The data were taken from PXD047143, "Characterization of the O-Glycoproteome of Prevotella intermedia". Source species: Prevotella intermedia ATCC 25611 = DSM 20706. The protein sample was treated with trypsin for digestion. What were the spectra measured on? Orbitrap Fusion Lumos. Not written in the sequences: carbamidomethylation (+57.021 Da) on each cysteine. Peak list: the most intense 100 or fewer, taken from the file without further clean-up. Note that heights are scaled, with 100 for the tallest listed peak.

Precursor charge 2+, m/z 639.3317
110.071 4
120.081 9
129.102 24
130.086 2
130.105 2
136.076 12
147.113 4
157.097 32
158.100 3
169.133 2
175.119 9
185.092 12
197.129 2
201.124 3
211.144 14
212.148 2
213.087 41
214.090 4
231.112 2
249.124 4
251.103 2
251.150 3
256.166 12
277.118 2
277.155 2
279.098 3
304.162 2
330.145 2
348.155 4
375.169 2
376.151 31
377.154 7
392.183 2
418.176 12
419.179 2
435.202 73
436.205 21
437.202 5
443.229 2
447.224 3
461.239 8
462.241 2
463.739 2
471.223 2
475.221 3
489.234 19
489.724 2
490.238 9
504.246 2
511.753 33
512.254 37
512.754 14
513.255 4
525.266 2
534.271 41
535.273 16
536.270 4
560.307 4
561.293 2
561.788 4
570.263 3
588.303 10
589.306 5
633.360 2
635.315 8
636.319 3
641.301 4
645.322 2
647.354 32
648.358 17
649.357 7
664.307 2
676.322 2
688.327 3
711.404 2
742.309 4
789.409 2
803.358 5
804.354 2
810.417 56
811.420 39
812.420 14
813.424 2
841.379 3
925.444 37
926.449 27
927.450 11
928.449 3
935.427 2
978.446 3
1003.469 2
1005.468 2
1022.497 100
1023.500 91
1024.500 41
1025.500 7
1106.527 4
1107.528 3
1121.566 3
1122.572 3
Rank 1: GVVPDYLVP(+15.99)M(+15.99)R
Match confidence: 90%
Chemical formula: C57H92N14O17S
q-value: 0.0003
Observed mass: 1276.649 Da
Order not shown by the fragments: G1-V2, P9-M10
Interpreted peaks:
y1 175.119
y3 435.202
y4 534.271
y5 647.354
y6 810.417
y7 925.444
y8 1022.497
y8 2+ 511.753
y9 1121.566
b2 157.097
b3 256.166
y3-NH3 418.176
y8-NH3 1005.468
a2 129.102
int VP-CO 169.133
int PD-CO 185.092
int VP 197.129
int PD 213.087
int DY-CO 251.103
int YL 277.155
int DY 279.098
int PDY 376.151
int DYL 392.183
int VPDY 475.221
int PDYL 489.234
int PDYLV 588.303
Y immonium 136.076
a2 13C 130.105
b2 13C 158.100
int PD 13C 214.090
int PDY 13C 377.154
y3-NH3 13C 419.179
y3 13C 436.205
int PDYL 13C 490.238
y8 2+ 13C 512.254
y8 2+ 13C2 512.754
y8 2+ 13C3 513.255
y4 13C 535.273
int PDYLV 13C 589.306
y5 13C 648.358
y5 13C2 649.357
y6 13C 811.420
y6 13C2 812.420
y6 13C3 813.424
y7 13C 926.449
y7 13C2 927.450
y7 13C3 928.449
y8 13C 1023.500
y8 13C2 1024.500
y8 13C3 1025.500
y9 13C 1122.572